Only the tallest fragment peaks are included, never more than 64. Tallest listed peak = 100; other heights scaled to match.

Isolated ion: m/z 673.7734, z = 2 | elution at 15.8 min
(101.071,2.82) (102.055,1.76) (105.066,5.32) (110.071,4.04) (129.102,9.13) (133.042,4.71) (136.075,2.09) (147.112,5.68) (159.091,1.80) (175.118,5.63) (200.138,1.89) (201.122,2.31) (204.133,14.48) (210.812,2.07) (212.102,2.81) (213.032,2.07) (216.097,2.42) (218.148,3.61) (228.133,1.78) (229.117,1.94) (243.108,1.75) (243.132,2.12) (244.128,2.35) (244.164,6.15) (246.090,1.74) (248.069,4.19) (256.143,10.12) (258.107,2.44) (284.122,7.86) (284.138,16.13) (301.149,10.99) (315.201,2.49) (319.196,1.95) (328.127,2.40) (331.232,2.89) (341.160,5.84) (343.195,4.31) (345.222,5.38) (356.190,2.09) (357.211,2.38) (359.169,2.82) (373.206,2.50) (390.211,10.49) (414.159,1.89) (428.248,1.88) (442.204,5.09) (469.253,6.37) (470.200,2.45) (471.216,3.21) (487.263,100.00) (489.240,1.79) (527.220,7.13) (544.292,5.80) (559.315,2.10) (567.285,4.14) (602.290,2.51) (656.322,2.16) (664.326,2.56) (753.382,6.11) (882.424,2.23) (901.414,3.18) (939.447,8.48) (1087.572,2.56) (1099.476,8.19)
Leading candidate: SC(+57.02)C(+57.02)GESVYQTR - 90%
Elemental formula: C52H83N17O21S2; Calculated monoisotopic mass: 1345.5391 Da; Mass error: -5.1 ppm; Cleavage: one end was not made by the enzyme
Explained peaks: 101.071 (imm(Q)), 102.055 (imm(E)), 133.042 (imm(C(cam))), 136.075 (imm(Y)), 175.118 (y1), 248.069 (b2), 567.285 (y4), 753.382 (y6), 882.424 (y7), 939.447 (y8), 1099.476 (y9)

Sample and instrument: The biological material was derived from Actinia fragacea. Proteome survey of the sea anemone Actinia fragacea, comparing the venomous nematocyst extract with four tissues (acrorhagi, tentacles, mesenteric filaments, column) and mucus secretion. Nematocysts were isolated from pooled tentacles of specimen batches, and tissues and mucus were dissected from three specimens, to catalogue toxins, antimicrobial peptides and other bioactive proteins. Sample details: extract: SDT buffer protein extract, trypsin digest. Enzymatic digestion was performed using trypsin. Fragment spectra were generated by HCD and measured on Q Exactive HF.